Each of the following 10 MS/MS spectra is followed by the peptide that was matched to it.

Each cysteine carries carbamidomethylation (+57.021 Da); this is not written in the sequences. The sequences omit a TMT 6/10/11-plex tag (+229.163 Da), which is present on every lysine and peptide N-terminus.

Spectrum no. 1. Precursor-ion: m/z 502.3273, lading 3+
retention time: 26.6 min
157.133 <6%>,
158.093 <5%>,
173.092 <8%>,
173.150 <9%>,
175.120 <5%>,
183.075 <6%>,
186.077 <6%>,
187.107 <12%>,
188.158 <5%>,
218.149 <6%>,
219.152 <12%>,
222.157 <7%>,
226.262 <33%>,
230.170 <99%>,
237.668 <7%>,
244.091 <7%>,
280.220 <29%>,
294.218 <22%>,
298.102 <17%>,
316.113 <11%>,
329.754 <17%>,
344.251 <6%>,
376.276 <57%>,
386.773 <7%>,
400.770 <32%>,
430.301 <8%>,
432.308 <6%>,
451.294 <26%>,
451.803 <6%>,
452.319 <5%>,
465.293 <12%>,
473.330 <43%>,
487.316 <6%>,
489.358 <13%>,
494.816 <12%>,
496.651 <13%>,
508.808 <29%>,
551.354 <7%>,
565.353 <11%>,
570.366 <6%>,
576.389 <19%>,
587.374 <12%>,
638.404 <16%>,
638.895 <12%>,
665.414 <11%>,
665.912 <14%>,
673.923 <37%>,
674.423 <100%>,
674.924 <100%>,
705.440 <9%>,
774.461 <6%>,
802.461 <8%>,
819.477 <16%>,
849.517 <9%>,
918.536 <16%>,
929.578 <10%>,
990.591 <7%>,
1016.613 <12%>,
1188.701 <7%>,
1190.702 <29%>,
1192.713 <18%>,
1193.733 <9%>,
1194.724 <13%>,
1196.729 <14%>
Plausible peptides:
* KVNESIK: 0.99
Molecular formula: C59[13C]12H124N13[15N]3O18 | Mass error: +0.5 ppm | Backbone bonds with an ion: 6 of 6
Fragment annotation: 376.28 y(1), 489.36 y(2), 576.39 y(3), 705.44 y(4), 819.48 y(5), 918.54 y(6), 294.22 b(1)(2+), 400.77 b(3)(2+), 929.58 b(4), 465.29 b(4)(2+), 1016.61 b(5), 508.81 b(5)(2+), 565.35 b(6)(2+), 802.46 y(5)-NH3, 496.65 precursor-NH3(3+), 230.17 tag ion

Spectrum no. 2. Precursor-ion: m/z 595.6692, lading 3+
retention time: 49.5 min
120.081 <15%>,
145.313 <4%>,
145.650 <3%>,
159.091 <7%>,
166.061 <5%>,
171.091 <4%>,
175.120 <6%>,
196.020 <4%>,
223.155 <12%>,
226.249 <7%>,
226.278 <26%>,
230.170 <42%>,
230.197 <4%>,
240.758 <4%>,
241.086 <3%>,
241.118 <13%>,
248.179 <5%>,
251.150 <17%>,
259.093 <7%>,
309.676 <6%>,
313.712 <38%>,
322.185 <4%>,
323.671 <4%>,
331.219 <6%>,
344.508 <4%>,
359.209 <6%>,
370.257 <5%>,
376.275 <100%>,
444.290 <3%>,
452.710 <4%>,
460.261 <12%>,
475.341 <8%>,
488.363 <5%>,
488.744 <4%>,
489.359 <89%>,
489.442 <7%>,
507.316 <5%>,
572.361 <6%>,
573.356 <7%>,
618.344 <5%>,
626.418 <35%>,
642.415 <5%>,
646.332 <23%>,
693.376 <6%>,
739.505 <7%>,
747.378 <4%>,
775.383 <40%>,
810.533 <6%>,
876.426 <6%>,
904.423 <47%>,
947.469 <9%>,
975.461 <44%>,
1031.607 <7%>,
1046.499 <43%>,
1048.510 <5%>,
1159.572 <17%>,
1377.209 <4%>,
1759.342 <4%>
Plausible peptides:
* ETWEEAALHLK: 0.99
Molecular formula: C76[13C]8H131N17[15N]2O23 | Mass error: -0.9 ppm | Backbone bonds with an ion: 10 of 10 | Protein: Nucleotide triphosphate diphosphatase NUDT15 (NUDT15, Q9NV35)
Fragment annotation: 376.28 y(1), 489.36 y(2), 626.42 y(3), 313.71 y(3)(2+), 739.51 y(4), 370.26 y(4)(2+), 810.53 y(5), 359.21 b(1), 460.26 b(2), 646.33 b(3), 775.38 b(4), 904.42 b(5), 975.46 b(6), 1046.50 b(7), 1159.57 b(8), 331.22 a(1), 618.34 a(3), 876.43 a(5), 947.47 a(6), 223.16 internal LH-CO, 251.15 internal LH, 259.09 internal EE, 322.19 internal ALH, 159.09 immonium W, 230.17 tag ion

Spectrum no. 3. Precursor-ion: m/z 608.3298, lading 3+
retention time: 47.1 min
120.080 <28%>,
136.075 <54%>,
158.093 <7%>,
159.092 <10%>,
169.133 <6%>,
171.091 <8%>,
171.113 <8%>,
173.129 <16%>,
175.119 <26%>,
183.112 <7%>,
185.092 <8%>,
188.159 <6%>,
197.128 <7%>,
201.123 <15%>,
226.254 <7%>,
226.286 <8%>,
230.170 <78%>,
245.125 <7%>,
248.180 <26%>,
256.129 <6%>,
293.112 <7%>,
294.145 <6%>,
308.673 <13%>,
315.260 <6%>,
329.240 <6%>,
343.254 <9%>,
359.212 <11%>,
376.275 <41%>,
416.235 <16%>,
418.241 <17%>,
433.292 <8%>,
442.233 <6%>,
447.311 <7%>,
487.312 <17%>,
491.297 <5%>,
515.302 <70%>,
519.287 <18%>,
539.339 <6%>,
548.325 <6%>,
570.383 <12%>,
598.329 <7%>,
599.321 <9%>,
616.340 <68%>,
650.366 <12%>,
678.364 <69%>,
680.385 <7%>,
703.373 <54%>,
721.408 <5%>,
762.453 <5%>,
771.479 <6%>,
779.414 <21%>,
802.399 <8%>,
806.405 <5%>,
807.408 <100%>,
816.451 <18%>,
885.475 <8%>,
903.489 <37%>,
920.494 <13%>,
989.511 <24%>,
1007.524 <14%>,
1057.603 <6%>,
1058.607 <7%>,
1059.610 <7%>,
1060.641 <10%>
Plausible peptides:
* EGVYEISLSPTGVSR: 0.99
Molecular formula: C77[13C]4H132N19[15N]O27 | Mass error: +0.0 ppm | Backbone bonds with an ion: 12 of 14 | Protein: Alpha-ketoglutarate-dependent dioxygenase alkB homolog 3 (ALKBH3, Q96Q83)
Fragment annotation: 175.12 y(1), 418.24 y(4), 519.29 y(5), 616.34 y(6), 308.67 y(6)(2+), 703.37 y(7), 816.45 y(8), 903.49 y(9), 359.21 b(1), 416.24 b(2), 515.30 b(3), 678.36 b(4), 807.41 b(5), 920.49 b(6), 1007.52 b(7), 158.09 y(1)-NH3, 245.13 y(2)-NH3, 598.33 y(6)-H2O, 885.48 y(9)-H2O, 989.51 b(7)-H2O, 487.31 a(3), 650.37 a(4), 779.41 a(5), 173.13 internal IS-CO, 183.11 internal IS-H2O, 185.09 internal SP, 201.12 internal IS, 256.13 internal PTG, 293.11 internal YE, 136.08 immonium Y, 230.17 tag ion

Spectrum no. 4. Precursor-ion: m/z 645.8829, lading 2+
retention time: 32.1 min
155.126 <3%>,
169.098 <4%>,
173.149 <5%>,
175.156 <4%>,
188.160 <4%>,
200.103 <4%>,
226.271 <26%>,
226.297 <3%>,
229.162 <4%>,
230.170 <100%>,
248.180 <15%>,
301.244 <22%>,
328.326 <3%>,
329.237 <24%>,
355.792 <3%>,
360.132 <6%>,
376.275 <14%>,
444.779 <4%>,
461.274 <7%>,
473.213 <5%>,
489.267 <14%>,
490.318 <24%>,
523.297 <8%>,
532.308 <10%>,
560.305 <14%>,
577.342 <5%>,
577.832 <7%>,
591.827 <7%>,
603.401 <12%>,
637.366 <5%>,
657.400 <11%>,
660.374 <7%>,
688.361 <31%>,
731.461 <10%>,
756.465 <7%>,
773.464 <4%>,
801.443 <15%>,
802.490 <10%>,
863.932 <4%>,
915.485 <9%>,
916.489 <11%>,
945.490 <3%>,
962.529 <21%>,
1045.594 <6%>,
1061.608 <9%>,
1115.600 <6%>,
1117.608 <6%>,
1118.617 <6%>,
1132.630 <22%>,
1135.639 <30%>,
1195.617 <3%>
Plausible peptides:
* VCAQINK: 0.99
Molecular formula: C50[13C]8H101N13[15N]2O15S | Mass error: -1.5 ppm | Backbone bonds with an ion: 6 of 6 | Protein: Caspase-8 (CASP8, Q14790)
Fragment annotation: 376.28 y(1), 490.32 y(2), 603.40 y(3), 731.46 y(4), 802.49 y(5), 962.53 y(6), 329.24 b(1), 489.27 b(2), 560.31 b(3), 688.36 b(4), 801.44 b(5), 915.49 b(6), 945.49 y(6)-NH3, 301.24 a(1), 461.27 a(2), 532.31 a(3), 637.37 precursor-NH3(2+), 200.10 internal AQ, 360.13 internal CAQ, 473.21 internal CAQI, 230.17 tag ion

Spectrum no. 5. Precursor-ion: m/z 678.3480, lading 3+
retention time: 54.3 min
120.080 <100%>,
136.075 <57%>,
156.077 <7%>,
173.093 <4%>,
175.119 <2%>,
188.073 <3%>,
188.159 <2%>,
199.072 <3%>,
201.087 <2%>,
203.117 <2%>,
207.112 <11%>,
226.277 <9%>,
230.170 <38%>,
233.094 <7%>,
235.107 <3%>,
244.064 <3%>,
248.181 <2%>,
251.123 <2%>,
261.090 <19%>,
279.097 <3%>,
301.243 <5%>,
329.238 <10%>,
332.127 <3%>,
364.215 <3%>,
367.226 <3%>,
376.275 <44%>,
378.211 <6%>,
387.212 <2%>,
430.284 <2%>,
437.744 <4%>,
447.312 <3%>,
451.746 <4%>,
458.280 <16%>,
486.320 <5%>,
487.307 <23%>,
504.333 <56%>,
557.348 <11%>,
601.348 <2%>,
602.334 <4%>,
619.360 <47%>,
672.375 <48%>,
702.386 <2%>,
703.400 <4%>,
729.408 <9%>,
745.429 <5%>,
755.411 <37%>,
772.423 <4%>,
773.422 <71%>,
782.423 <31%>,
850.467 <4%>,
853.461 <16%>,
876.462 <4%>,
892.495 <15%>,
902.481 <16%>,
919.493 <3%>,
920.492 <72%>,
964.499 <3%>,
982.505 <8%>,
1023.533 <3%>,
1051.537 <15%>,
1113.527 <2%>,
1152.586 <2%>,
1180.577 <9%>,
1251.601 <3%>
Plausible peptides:
* VEVDTFMEAYDQK: 0.99
Molecular formula: C85[13C]8H143N17[15N]2O29S | Mass error: -0.4 ppm | Backbone bonds with an ion: 12 of 12 | Protein: Ribosomal RNA-processing protein 7 homolog A (RRP7A, Q9Y3A4)
Fragment annotation: 376.28 y(1), 504.33 y(2), 619.36 y(3), 782.42 y(4), 853.46 y(5), 982.51 y(6), 329.24 b(1), 458.28 b(2), 557.35 b(3), 672.38 b(4), 773.42 b(5), 920.49 b(6), 1051.54 b(7), 1180.58 b(8), 1251.60 b(9), 486.32 y(2)-H2O, 487.31 y(2)-NH3, 601.35 y(3)-H2O, 602.33 y(3)-NH3, 964.50 y(6)-H2O, 755.41 b(5)-H2O, 902.48 b(6)-H2O, 301.24 a(1), 430.28 a(2), 745.43 a(5), 892.50 a(6), 1023.53 a(7), 1152.59 a(8), 173.09 internal EA-CO, 201.09 internal EA, 207.11 internal AY-CO, 233.09 internal ME-CO, 235.11 internal AY, 261.09 internal ME, 279.10 internal YD, 332.13 internal MEA, 120.08 immonium F, 136.08 immonium Y, 230.17 tag ion

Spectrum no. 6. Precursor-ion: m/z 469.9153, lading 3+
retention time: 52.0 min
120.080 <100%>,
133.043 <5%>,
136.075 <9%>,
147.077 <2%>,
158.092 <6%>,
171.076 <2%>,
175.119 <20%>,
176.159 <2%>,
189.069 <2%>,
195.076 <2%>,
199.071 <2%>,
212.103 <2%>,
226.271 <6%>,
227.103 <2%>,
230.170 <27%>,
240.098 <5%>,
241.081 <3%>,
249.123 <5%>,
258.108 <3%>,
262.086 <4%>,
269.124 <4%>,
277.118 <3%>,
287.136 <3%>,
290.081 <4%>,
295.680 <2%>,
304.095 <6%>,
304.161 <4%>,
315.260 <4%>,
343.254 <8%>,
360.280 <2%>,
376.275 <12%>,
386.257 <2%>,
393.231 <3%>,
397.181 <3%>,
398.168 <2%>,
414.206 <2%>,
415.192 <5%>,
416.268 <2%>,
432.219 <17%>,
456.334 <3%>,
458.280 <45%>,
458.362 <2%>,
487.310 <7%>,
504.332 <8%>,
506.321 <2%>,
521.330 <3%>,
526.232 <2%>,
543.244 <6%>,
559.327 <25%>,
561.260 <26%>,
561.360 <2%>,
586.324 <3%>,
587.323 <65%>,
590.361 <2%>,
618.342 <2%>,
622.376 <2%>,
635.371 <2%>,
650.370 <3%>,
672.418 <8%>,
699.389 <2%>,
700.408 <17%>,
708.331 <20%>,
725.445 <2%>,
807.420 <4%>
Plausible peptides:
* LDELFEQER: 0.99
Molecular formula: C59[13C]4H99N14[15N]O21 | Mass error: -0.3 ppm | Backbone bonds with an ion: 8 of 8 | Protein: CXXC-type zinc finger protein 1 (CXXC1, Q9P0U4)
Fragment annotation: 175.12 y(1), 304.16 y(2), 432.22 y(3), 561.26 y(4), 708.33 y(5), 343.25 b(1), 458.28 b(2), 587.32 b(3), 700.41 b(4), 158.09 y(1)-NH3, 287.14 y(2)-NH3, 414.21 y(3)-H2O, 415.19 y(3)-NH3, 315.26 a(1), 559.33 a(3), 240.10 internal EQ-H2O, 249.12 internal FE-CO, 258.11 internal EQ, 277.12 internal FE, 120.08 immonium F, 230.17 tag ion

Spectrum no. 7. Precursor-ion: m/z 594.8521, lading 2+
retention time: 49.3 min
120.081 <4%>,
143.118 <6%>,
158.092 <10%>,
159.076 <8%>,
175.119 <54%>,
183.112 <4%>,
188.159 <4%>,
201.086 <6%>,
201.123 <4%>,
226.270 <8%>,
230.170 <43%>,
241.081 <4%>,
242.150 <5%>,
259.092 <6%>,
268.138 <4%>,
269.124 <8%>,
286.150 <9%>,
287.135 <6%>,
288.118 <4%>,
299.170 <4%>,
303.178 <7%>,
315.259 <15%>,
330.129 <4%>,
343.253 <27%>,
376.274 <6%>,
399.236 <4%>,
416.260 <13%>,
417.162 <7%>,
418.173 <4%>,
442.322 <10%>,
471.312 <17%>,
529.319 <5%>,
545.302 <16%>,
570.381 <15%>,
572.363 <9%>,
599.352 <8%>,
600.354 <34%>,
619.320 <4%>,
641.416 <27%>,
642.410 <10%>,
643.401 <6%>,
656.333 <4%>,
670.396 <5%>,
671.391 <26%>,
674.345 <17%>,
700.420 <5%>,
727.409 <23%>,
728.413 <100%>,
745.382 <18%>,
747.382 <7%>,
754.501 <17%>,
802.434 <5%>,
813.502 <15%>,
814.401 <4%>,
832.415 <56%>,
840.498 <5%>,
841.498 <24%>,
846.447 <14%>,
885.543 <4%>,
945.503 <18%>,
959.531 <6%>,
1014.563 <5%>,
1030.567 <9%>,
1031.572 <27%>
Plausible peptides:
* LVQALMER: 0.99
Molecular formula: C49[13C]4H94N13[15N]O14S | Mass error: -0.2 ppm | Backbone bonds with an ion: 7 of 7 | Protein: Myomegalin (PDE4DIP, Q5VU43)
Fragment annotation: 175.12 y(1), 619.32 y(5), 747.38 y(6), 846.45 y(7), 343.25 b(1), 442.32 b(2), 570.38 b(3), 641.42 b(4), 754.50 b(5), 885.54 b(6), 158.09 y(1)-NH3, 286.15 y(2)-H2O, 287.14 y(2)-NH3, 418.17 y(3)-NH3, 315.26 a(1), 299.17 internal VQA, 230.17 tag ion

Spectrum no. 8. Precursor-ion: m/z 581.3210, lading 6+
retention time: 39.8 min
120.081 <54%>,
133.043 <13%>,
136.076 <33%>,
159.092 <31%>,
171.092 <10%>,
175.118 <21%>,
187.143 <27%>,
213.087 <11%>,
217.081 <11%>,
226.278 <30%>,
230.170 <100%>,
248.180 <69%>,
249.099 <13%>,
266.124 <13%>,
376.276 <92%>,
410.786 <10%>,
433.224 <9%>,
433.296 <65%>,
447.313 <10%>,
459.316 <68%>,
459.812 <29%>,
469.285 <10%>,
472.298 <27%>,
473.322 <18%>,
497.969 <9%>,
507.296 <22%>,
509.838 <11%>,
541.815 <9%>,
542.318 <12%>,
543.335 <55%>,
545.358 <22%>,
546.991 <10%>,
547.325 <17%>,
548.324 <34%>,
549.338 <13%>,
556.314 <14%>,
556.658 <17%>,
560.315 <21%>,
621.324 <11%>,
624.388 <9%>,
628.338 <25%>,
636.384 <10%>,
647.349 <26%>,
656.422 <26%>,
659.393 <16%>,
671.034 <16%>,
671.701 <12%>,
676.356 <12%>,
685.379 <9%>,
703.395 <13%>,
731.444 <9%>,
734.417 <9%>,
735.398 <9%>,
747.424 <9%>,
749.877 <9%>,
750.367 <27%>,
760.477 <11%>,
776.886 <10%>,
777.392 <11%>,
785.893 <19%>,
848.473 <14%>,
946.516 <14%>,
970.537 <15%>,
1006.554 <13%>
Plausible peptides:
* LEAIEDDSVKETDSSSASAATPSKK: 0.90
Molecular formula: C137[13C]16H256N32[15N]4O54 | Mass error: +0.4 ppm | Backbone bonds with an ion: 10 of 24 | Protein: Ubiquitin carboxyl-terminal hydrolase 14 (USP14, P54578)
Fragment annotation: 376.28 y(1), 410.79 y(3)(2+), 459.32 y(4)(2+), 509.84 y(5)(2+), 545.36 y(6)(2+), 624.39 y(8)(2+), 469.29 y(10)(3+), 472.30 b(2), 543.34 b(3), 656.42 b(4), 659.39 internal DSVK, 230.17 tag ion

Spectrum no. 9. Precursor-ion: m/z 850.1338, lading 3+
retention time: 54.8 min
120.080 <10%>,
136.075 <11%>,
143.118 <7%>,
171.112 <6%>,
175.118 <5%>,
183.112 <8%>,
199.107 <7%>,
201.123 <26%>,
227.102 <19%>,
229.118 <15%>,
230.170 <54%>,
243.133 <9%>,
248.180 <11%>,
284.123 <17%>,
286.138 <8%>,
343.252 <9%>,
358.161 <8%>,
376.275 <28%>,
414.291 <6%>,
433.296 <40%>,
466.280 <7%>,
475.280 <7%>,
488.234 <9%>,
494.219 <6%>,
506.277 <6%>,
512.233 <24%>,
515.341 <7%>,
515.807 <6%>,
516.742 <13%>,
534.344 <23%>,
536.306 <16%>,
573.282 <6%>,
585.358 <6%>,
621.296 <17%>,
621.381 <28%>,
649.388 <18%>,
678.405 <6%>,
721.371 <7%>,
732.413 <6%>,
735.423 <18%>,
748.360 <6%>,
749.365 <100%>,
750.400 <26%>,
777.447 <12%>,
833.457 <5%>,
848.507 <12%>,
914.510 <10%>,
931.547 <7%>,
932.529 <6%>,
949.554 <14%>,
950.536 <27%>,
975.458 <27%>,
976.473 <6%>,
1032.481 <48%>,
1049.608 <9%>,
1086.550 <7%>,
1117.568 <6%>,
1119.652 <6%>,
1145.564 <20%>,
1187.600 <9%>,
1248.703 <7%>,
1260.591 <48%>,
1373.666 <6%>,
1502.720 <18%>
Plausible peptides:
* LATYGITVAELTGDHQLCK: 0.99
Molecular formula: C107[13C]8H188N26[15N]2O34S | Mass error: +0.9 ppm | Backbone bonds with an ion: 16 of 18 | Protein: U5 small nuclear ribonucleoprotein 200 kDa helicase (SNRNP200, O75643)
Fragment annotation: 376.28 y(1), 536.31 y(2), 649.39 y(3), 777.45 y(4), 914.51 y(5), 1086.55 y(7), 1187.60 y(8), 343.25 b(1), 414.29 b(2), 515.34 b(3), 678.41 b(4), 735.42 b(5), 848.51 b(6), 949.55 b(7), 1119.65 b(9), 1248.70 b(10), 931.55 b(7)-H2O, 136.08 immonium Y, 230.17 tag ion

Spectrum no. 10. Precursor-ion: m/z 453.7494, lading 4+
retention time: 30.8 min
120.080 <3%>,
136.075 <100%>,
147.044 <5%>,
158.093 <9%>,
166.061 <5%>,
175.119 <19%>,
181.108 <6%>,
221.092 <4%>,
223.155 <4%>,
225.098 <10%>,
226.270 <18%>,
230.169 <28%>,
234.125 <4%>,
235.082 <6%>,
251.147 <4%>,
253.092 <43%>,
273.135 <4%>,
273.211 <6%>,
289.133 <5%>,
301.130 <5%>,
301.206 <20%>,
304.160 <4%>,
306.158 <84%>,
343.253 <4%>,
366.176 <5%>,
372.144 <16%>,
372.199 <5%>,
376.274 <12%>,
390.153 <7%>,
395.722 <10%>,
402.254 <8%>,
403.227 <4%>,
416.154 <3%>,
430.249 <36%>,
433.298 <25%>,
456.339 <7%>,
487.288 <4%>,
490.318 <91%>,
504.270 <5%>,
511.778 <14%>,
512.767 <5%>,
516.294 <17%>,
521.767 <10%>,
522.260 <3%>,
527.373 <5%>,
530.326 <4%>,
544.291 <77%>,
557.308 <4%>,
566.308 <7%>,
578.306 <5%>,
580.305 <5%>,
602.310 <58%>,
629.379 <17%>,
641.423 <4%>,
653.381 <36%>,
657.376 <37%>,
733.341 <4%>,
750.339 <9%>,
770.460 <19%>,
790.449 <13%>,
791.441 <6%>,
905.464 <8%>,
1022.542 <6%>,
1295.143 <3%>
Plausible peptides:
* AENLLHDHYGGK: 0.99
Molecular formula: C75[13C]8H128N20[15N]2O23 | Mass error: -2.6 ppm | Backbone bonds with an ion: 11 of 11 | Protein: GDP-fucose protein O-fucosyltransferase 2 (POFUT2, Q9Y2G5)
Fragment annotation: 376.27 y(1), 433.30 y(2), 490.32 y(3), 653.38 y(4), 395.72 y(5)(2+), 905.46 y(6), 521.77 y(7)(2+), 578.31 y(8)(2+), 301.21 b(1), 430.25 b(2), 544.29 b(3), 657.38 b(4), 770.46 b(5), 1022.54 b(7), 511.78 b(7)(2+), 580.31 b(8)(2+), 273.21 a(1), 402.25 a(2), 516.29 a(3), 629.38 a(4), 221.09 internal YG, 225.10 internal HD-CO, 253.09 internal HD, 273.14 internal HY-CO, 301.13 internal HY, 366.18 internal LHD, 390.15 internal HDH, 416.15 internal DHY, 136.08 immonium Y, 230.17 tag ion

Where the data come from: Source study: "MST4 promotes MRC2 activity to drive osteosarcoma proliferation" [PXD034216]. Species: Homo sapiens. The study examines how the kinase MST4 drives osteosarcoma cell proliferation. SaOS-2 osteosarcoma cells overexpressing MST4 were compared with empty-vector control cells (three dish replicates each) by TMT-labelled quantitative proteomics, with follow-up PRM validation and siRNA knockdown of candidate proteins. Conditions of this sample: strain: SaOS-2; material: osteosarcoma cells; tmt mix: MST4 overexpression and empty vector control, three replicates each. Peptides were produced with trypsin as the protease. Instrument and fragmentation method: Orbitrap Fusion, HCD.